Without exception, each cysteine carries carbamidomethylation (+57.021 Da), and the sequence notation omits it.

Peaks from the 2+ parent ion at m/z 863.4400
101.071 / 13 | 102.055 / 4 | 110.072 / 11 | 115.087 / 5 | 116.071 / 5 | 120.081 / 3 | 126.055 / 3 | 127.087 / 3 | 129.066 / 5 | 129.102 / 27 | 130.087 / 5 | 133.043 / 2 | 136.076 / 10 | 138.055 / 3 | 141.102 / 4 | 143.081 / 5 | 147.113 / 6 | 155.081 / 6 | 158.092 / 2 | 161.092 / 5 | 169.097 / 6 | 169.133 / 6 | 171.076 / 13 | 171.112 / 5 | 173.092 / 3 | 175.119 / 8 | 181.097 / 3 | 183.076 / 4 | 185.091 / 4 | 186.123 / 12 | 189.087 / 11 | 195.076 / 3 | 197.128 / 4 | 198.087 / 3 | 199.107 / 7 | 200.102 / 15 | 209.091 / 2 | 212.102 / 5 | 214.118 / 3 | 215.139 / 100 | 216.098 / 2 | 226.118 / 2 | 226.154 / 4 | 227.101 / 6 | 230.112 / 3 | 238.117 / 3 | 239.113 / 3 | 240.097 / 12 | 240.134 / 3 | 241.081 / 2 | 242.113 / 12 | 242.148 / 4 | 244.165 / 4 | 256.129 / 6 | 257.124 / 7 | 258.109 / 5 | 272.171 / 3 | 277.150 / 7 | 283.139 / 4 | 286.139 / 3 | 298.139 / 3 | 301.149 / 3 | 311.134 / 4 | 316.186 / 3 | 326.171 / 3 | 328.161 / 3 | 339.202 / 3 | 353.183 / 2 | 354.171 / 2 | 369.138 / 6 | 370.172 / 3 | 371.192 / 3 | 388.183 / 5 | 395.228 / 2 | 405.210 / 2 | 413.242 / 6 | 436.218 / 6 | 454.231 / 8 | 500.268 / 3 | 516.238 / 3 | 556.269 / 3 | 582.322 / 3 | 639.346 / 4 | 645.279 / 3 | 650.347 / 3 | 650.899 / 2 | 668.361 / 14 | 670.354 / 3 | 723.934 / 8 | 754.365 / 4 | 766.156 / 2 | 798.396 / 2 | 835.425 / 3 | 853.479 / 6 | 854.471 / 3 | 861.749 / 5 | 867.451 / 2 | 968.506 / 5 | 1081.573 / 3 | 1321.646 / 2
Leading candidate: STAQQELDGKPASPTPV
Estimated confidence: 99%
PTMs: none | Calculated monoisotopic mass: 1724.8581 Da | Share of listed intensity explained: 44% | Backbone bonds with an ion: 11 of 16 | From protein: Coatomer subunit beta' (COPB2, P35606) | Measured neutral mass: 1724.865 Da | Residues the ladder does not order: S1-T2, A3-Q4, G9-K10, P11-A12, P16-V17
Identified fragments: {"215.14": "y2", "668.36": "y7", "171.08": "b2-H2O", "101.07": "imm. Q", "242.11": "b3-H2O", "189.09": "b2", "454.23": "int(PASPT)", "853.48": "y9", "256.13": "int(PAS)", "413.24": "y4", "968.51": "y10", "388.18": "b4", "161.09": "a2", "283.14": "int(TAQ-H2O)", "197.13": "y2-H2O", "102.06": "imm. E", "645.28": "b6", "1081.57": "y11", "650.35": "y7-H2O", "301.15": "int(TAQ)", "286.14": "int(LDG)", "238.12": "int(PAS-H2O)", "371.19": "int(QEL)", "328.16": "int(AQQ)", "316.19": "y3", "500.27": "y5", "516.24": "b5", "370.17": "b4-H2O", "395.23": "y4-H2O", "353.18": "int(PASP)", "1321.65": "y13-NH3"}

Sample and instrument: The sample was taken from Homo sapiens. These are HCD spectra.